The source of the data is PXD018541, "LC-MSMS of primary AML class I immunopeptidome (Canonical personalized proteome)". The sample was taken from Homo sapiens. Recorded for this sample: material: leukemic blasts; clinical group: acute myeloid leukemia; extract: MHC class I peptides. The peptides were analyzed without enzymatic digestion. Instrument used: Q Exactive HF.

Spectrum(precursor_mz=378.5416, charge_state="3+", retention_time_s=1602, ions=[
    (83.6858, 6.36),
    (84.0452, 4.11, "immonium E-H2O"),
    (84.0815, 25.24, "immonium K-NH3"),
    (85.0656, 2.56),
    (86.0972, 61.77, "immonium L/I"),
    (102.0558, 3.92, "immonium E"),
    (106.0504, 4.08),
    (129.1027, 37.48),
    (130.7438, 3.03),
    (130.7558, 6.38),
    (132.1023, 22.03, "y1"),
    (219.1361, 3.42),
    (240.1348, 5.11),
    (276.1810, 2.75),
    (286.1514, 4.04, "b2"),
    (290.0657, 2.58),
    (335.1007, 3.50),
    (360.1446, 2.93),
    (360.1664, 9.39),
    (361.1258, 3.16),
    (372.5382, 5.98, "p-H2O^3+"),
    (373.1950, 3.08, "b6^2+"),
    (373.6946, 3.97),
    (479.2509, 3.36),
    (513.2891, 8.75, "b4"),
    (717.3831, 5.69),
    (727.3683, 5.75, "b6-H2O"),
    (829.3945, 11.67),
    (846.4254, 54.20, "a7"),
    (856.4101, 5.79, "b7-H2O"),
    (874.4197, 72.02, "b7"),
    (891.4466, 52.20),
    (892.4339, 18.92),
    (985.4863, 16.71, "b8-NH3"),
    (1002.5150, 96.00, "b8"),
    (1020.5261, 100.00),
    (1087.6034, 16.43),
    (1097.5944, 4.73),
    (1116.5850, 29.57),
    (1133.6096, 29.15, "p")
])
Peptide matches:
1. REARMTEKL - near certain, 99%
Modifications: none | Elemental formula: C46H84N16O15S | Theoretical neutral mass: 1132.6023 Da | Precursor mass error: +0.6 ppm | Share of listed intensity explained: 55% | Bond coverage: 5 of 8 | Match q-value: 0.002 | From protein: SWI/SNF-related matrix-associated actin-dependent regulator of chromatin subfamily A member 2 (SMARCA2, P51531) | Measured neutral mass: 1132.603 Da